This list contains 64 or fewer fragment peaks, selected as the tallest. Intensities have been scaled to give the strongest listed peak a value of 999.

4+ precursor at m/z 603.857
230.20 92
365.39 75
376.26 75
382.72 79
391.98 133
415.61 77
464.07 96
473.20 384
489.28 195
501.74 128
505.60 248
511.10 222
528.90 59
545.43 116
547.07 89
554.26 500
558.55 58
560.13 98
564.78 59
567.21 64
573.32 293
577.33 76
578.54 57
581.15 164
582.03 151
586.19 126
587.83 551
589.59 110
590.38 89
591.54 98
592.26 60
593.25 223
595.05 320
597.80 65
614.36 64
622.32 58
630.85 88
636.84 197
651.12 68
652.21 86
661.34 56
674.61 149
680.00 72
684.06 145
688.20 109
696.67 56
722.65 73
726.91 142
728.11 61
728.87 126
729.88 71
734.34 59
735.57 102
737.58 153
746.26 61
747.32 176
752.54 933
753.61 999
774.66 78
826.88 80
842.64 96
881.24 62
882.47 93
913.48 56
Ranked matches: {"(+229.16)-K(+229.16)AASK(+229.16)PFLETFIC(+57.02)GR": "95%"}
Mods: a TMT 6/10/11-plex tag on the N-terminus, a TMT 6/10/11-plex tag on K1, a TMT 6/10/11-plex tag on K5 and carbamidomethylation on C13
Formula: C102[13C]12H185N24[15N]3O27S
Matched intensity: 27%
Bonds covered: 5 of 14
Precursor neutral mass: 2411.399 Da
Order taken from the database: K1-A3, S4-L8, I12-R15
Peak labels:
- y4+, 505.60
- b9+++, 554.26
- b5++ or b1+, 587.83
- y6-H2O+, 735.57
- y6+, 753.61
- y12++, 842.64
- b10++, 881.24
- y7+, 882.47

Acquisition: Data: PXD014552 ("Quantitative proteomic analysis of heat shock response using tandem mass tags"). Taxon: Saccharomyces cerevisiae. Experimental condition: run type: fraction series; method: TMT 2-plex, multinotch SPS-MS3, Orbitrap Fusion; fraction: super-fraction 10. Fragment masses are of low resolution, good to about 0.5 m/z.